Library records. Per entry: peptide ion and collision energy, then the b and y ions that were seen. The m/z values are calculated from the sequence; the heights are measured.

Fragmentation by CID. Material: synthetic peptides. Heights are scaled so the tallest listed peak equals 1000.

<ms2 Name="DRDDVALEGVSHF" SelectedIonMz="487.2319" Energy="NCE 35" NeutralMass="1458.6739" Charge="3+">
<mzs>166.086 194.085 245.126 272.135 301.132 303.145 336.651 338.158 387.162 390.177 393.193 394.701 430.219 457.714 502.189 535.759 537.267 546.267 579.275 594.780 601.258 647.805 672.295 675.310 785.379 788.394 859.431 914.421 958.499 971.443</mzs>
<intensities>120 2 16 5 6 47 21 39 26 137 146 92 70 370 10 141 31 299 80 21 55 1000 104 152 44 32 12 1 1 7</intensities>
<label>"y(1)+" "b(3)++" "y(4)++" "b(2)+" "b(5)++" "y(2)+" "b(6)++" "y(6)++" "b(3)+" "y(3)+" "b(7)++" "y(7)++" "y(8)++" "b(8)++" "b(4)+" "b(10)++" "y(10)++" "y(5)+" "b(11)++" "y(11)++" "b(5)+" "b(12)++" "b(6)+" "y(6)+" "b(7)+" "y(7)+" "y(8)+" "b(8)+" "y(9)+" "b(9)+"</label>
</ms2>

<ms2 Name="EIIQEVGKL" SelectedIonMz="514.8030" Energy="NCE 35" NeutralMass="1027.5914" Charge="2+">
<mzs>243.134 260.197 317.218 337.198 356.218 393.740 416.287 449.256 450.282 484.277 545.329 613.319 673.388 712.388 769.409 786.472 897.504 899.556</mzs>
<intensities>191 161 1000 72 65 345 363 552 14 70 482 81 410 343 165 314 336 5</intensities>
<label>"b(2)+" "y(2)+" "y(3)+" "y(6)++" "b(3)+" "y(7)++" "y(4)+" "b(8)++" "y(8)++" "b(4)+" "y(5)+" "b(5)+" "y(6)+" "b(6)+" "b(7)+" "y(7)+" "b(8)+" "y(8)+"</label>
</ms2>

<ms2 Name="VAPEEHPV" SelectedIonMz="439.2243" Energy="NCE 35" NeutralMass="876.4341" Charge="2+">
<mzs>171.113 215.139 268.166 305.645 332.158 352.198 354.172 380.685 389.690 397.208 481.241 526.251 610.283 663.310 707.336 760.362 778.373</mzs>
<intensities>43 8 1 1 1 2 1000 1 16 3 5 1 3 3 155 1 3</intensities>
<label>"b(2)+" "y(2)+" "b(3)+" "y(5)++" "b(6)++" "y(3)+" "y(6)++" "b(7)++" "y(7)++" "b(4)+" "y(4)+" "b(5)+" "y(5)+" "b(6)+" "y(6)+" "b(7)+" "y(7)+"</label>
</ms2>

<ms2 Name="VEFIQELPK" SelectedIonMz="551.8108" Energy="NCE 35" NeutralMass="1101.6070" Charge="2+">
<mzs>229.118 244.166 307.679 357.250 364.221 376.187 437.755 486.292 489.271 502.277 614.351 617.329 727.435 746.372 859.456 874.503 956.509 1003.546</mzs>
<intensities>316 172 2 63 3 124 169 86 74 31 247 38 212 49 222 1000 15 31</intensities>
<label>"b(2)+" "y(2)+" "y(5)++" "y(3)+" "y(6)++" "b(3)+" "y(7)++" "y(4)+" "b(4)+" "y(8)++" "y(5)+" "b(5)+" "y(6)+" "b(6)+" "b(7)+" "y(7)+" "b(8)+" "y(8)+"</label>
</ms2>

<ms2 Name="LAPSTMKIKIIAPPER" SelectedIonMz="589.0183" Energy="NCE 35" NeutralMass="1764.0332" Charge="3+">
<mzs>175.119 185.128 201.111 249.637 282.181 285.156 304.162 341.698 365.202 369.213 398.240 401.214 462.287 470.261 485.791 498.267 518.829 542.333 569.304 582.877 598.875 601.301 634.394 648.397 682.388 698.921 729.396 731.447 742.437 790.963 795.472 826.482 842.480 923.567 970.575 1036.651 1083.659 1164.746 1196.744 1267.781</mzs>
<intensities>6 26 1 37 3 3 2 9 1 2 18 13 16 5 18 268 12 249 167 34 10 3 62 13 120 55 9 4 80 1000 72 34 14 4 33 2 30 1 1 3</intensities>
<label>"y(1)+" "b(2)+" "y(3)++" "y(4)++" "b(3)+" "y(5)++" "y(2)+" "y(6)++" "b(7)++" "b(4)+" "y(7)++" "y(3)+" "y(8)++" "b(5)+" "b(9)++" "y(4)+" "y(9)++" "b(10)++" "y(5)+" "y(10)++" "b(11)++" "b(6)+" "b(12)++" "y(11)++" "y(6)+" "y(12)++" "b(7)+" "b(14)++" "y(13)++" "y(14)++" "y(7)+" "y(15)++" "b(8)+" "y(8)+" "b(9)+" "y(9)+" "b(10)+" "y(10)+" "b(11)+" "b(12)+"</label>
</ms2>

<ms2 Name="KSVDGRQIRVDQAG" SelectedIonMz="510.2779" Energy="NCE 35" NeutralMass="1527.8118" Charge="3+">
<mzs>147.076 216.134 244.129 275.135 315.203 322.180 323.169 379.711 386.209 390.162 430.230 442.751 443.741 487.251 489.230 520.802 521.791 550.302 570.336 607.815 627.849 643.352 645.331 657.350 691.879 727.397 758.416 771.411 884.495 886.474 1040.596 1099.597 1139.664 1214.624 1254.691</mzs>
<intensities>5 8 3 40 7 7 3 1 4 3 238 4 3 9 11 31 10 1000 15 120 238 6 9 255 147 61 6 1 1 15 1 1 1 1 1</intensities>
<label>"y(2)+" "b(2)+" "b(5)++" "y(3)+" "b(3)+" "b(6)++" "y(6)++" "y(7)++" "b(7)++" "y(4)+" "b(4)+" "b(8)++" "y(8)++" "b(5)+" "y(5)+" "b(9)++" "y(9)++" "y(10)++" "b(10)++" "y(11)++" "b(11)++" "b(6)+" "y(6)+" "y(12)++" "b(12)++" "b(13)++" "y(7)+" "b(7)+" "b(8)+" "y(8)+" "b(9)+" "y(10)+" "b(10)+" "y(11)+" "b(11)+"</label>
</ms2>

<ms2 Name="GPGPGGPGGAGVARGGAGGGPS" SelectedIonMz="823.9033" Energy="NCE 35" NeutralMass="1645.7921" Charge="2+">
<mzs>260.124 309.156 317.146 366.177 374.167 423.199 443.230 445.204 502.226 507.260 520.251 559.247 564.281 573.294 577.273 601.805 612.808 634.294 637.323 641.318 665.834 669.829 694.345 705.331 715.348 718.355 722.856 746.866 762.353 771.382 786.385 795.393 861.421 885.454 932.458 942.475 1013.512 1070.534 1088.560 1127.555 1145.581 1202.603 1224.608 1273.640 1281.629 1330.661 1338.651 1387.682 1435.704 1444.704 1492.725</mzs>
<intensities>12 12 5 83 31 102 1 28 65 4 9 159 3 7 19 8 163 28 69 109 52 30 109 65 153 704 228 1000 135 137 329 179 42 71 44 459 168 216 134 99 32 53 631 84 228 17 78 22 68 50 121</intensities>
<label>"y(3)+" "b(4)+" "y(4)+" "b(5)+" "y(5)+" "b(6)+" "y(11)++" "y(6)+" "y(7)+" "y(13)++" "b(7)+" "y(8)+" "y(15)++" "b(15)++" "b(8)+" "b(16)++" "y(16)++" "b(9)+" "b(17)++" "y(17)++" "b(18)++" "y(18)++" "b(19)++" "b(10)+" "y(9)+" "y(19)++" "b(20)++" "y(20)++" "b(11)+" "b(21)++" "y(10)+" "y(21)++" "b(12)+" "y(11)+" "b(13)+" "y(12)+" "y(13)+" "y(14)+" "b(14)+" "y(15)+" "b(15)+" "b(16)+" "y(16)+" "b(17)+" "y(17)+" "b(18)+" "y(18)+" "b(19)+" "y(19)+" "b(20)+" "y(20)+"</label>
</ms2>

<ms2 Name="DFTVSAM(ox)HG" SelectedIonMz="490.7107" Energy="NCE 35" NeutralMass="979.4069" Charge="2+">
<mzs>213.098 216.089 263.103 309.139 360.134 364.150 431.171 433.197 463.219 518.203 550.251 617.271 621.288 718.319 768.323 905.382</mzs>
<intensities>28 3 275 8 271 282 222 298 438 1000 96 417 78 742 16 1</intensities>
<label>"y(2)+" "y(4)++" "b(2)+" "y(6)++" "y(3)+" "b(3)+" "y(4)+" "y(8)++" "b(4)+" "y(5)+" "b(5)+" "y(6)+" "b(6)+" "y(7)+" "b(7)+" "b(8)+"</label>
</ms2>

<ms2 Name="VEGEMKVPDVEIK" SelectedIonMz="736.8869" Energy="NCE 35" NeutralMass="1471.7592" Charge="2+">
<mzs>229.118 260.197 286.140 350.697 387.197 389.239 400.232 415.182 464.279 488.308 493.237 529.799 542.771 546.223 594.321 603.335 607.292 622.831 663.834 674.318 687.353 700.388 773.386 799.456 870.439 927.551 985.466 1058.591 1084.534 1187.634 1213.577 1244.656 1326.661 1373.698</mzs>
<intensities>46 239 31 2 28 39 2 94 15 569 7 72 24 111 15 38 87 904 20 178 178 1000 682 568 12 338 557 301 93 15 532 106 195 1</intensities>
<label>"b(2)+" "y(2)+" "b(3)+" "y(6)++" "b(7)++" "y(3)+" "y(7)++" "b(4)+" "y(8)++" "y(4)+" "b(9)++" "y(9)++" "b(10)++" "b(5)+" "y(10)++" "y(5)+" "b(11)++" "y(11)++" "b(12)++" "b(6)+" "y(12)++" "y(6)+" "b(7)+" "y(7)+" "b(8)+" "y(8)+" "b(9)+" "y(9)+" "b(10)+" "y(10)+" "b(11)+" "y(11)+" "b(12)+" "y(12)+"</label>
</ms2>

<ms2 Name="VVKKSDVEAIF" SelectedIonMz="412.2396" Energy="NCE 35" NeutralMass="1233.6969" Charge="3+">
<mzs>164.123 166.086 199.144 228.171 279.170 327.239 329.200 350.207 378.734 443.256 454.740 455.334 478.774 479.250 518.787 535.316 542.366 568.322 578.318 657.393 693.345 756.461 780.377 885.504 956.541</mzs>
<intensities>1 159 18 1 3 1 3 1 2 2 1 1 30 30 1 1000 1 1 1 2 1 2 1 1 1</intensities>
<label>"b(3)++" "y(1)+" "b(2)+" "b(4)++" "y(2)+" "b(3)+" "b(6)++" "y(3)+" "b(7)++" "b(8)++" "y(8)++" "b(4)+" "b(9)++" "y(4)+" "y(9)++" "b(10)++" "b(5)+" "y(10)++" "y(5)+" "b(6)+" "y(6)+" "b(7)+" "y(7)+" "b(8)+" "b(9)+"</label>
</ms2>

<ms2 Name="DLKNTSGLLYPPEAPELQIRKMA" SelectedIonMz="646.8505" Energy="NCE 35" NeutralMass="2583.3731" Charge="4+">
<mzs>221.095 229.118 236.132 249.483 253.149 287.178 309.691 330.172 330.192 349.190 357.213 362.543 386.222 415.224 429.236 430.263 461.587 471.766 505.292 543.310 548.292 553.298 572.304 585.987 601.824 618.376 623.682 643.350 650.351 659.336 671.699 691.877 705.382 716.357 740.403 746.434 750.391 788.769 821.935 829.441 832.449 859.518 863.438 878.477 942.525 963.529 988.561 1040.552 1057.569 1085.614 1105.589 1114.591 1118.602 1156.651 1178.638 1182.650 1202.642 1299.694 1382.746</mzs>
<intensities>2 5 1 4 1 1 1 1 1 1 9 2 1 21 5 7 4 73 4 4 47 168 10 29 22 78 18 1 1 8 6 102 4 19 1000 9 6 5 371 76 10 5 13 80 98 9 2 2 1 1 49 1 1 1 1 1 1 1 1</intensities>
<label>"y(2)+" "b(2)+" "b(4)++" "y(6)+++" "y(4)++" "y(7)+++" "y(5)++" "b(6)++" "y(8)+++" "y(3)+" "b(3)+" "y(9)+++" "y(10)+++" "b(8)++" "y(11)+++" "y(7)++" "y(12)+++" "b(9)++" "y(4)+" "y(9)++" "y(14)+++" "b(10)++" "b(5)+" "y(15)+++" "b(11)++" "y(5)+" "y(16)+++" "y(11)++" "b(12)++" "b(6)+" "y(18)+++" "y(12)++" "y(19)+++" "b(7)+" "y(13)++" "y(6)+" "b(14)++" "b(21)+++" "y(14)++" "b(8)+" "b(22)+++" "y(7)+" "b(16)++" "y(15)++" "b(9)+" "y(17)++" "y(8)+" "b(19)++" "y(19)++" "y(9)+" "b(10)+" "y(20)++" "b(20)++" "y(10)+" "y(21)++" "b(21)++" "b(11)+" "b(12)+" "y(12)+"</label>
</ms2>

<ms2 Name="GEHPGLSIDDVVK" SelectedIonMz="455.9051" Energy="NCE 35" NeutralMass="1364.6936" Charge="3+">
<mzs>147.113 173.128 187.071 211.095 246.181 288.155 296.148 324.130 339.664 344.697 345.250 388.213 396.206 421.183 444.755 453.719 460.277 473.266 478.204 511.233 521.793 560.767 575.304 591.289 610.301 654.843 678.321 688.388 775.420 791.405 888.504 906.432 1021.458 1042.578 1120.527</mzs>
<intensities>35 109 33 32 38 44 196 109 230 342 342 502 228 37 237 1 32 9 25 50 260 63 1000 423 87 7 184 344 199 12 4 2 1 1 8</intensities>
<label>"y(1)+" "y(3)++" "b(2)+" "b(4)++" "y(2)+" "y(5)++" "b(6)++" "b(3)+" "b(7)++" "y(6)++" "y(3)+" "y(7)++" "b(8)++" "b(4)+" "y(8)++" "b(9)++" "y(4)+" "y(9)++" "b(5)+" "b(10)++" "y(10)++" "b(11)++" "y(5)+" "b(6)+" "b(12)++" "y(12)++" "b(7)+" "y(6)+" "y(7)+" "b(8)+" "y(8)+" "b(9)+" "b(10)+" "y(10)+" "b(11)+"</label>
</ms2>